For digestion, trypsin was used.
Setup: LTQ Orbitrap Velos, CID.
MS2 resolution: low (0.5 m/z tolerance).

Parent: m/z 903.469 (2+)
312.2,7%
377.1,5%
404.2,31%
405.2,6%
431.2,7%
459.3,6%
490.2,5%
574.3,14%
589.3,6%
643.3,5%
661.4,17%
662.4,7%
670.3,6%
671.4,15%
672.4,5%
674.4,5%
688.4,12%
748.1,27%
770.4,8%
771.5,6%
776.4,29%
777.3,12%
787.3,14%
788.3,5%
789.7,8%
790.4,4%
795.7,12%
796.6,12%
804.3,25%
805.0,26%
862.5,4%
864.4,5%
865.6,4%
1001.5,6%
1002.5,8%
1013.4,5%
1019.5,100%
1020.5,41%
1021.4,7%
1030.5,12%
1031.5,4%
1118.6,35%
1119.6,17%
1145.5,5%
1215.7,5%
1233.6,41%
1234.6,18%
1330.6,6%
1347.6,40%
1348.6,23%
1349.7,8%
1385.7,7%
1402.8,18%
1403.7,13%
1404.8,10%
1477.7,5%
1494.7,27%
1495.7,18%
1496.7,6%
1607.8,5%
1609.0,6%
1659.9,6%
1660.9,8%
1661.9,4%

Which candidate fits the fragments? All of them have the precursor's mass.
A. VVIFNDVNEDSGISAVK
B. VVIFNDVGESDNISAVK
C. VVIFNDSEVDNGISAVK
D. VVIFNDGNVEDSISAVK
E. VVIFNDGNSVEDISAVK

Choice A, VVIFNDVNEDSGISAVK. In terms of matched b and y ions, the counts are 21 for A, 16 for B, 16 for C, 14 for D and 15 for E.

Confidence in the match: 0.99
Marked peaks:
mz,ion
312.2,b3
404.2,y4
405.2,y4 13C
431.2,a4
459.3,b4
574.3,y6
643.3,y7-H2O
661.4,y7
662.4,y7 13C
670.3,b6-H2O
671.4,b6-NH3
672.4,b6-NH3 13C
674.4,y13^2
688.4,b6
748.1,y14^2
770.4,b7-NH3
776.4,y8
777.3,y8 13C
787.3,b7
788.3,b7 13C
804.3,y15^2
1001.5,y10-H2O
1013.4,b9-NH3
1019.5,y10
1020.5,y10 13C
1030.5,b9
1031.5,b9 13C
1118.6,y11
1119.6,y11 13C
1145.5,b10
1233.6,y12
1234.6,y12 13C
1330.6,y13-NH3
1347.6,y13
1348.6,y13 13C
1385.7,b13-NH3
1402.8,b13
1403.7,b13 13C
1477.7,y14-NH3
1494.7,y14
1495.7,y14 13C
1607.8,y15
1609.0,y15 13C
1659.9,b16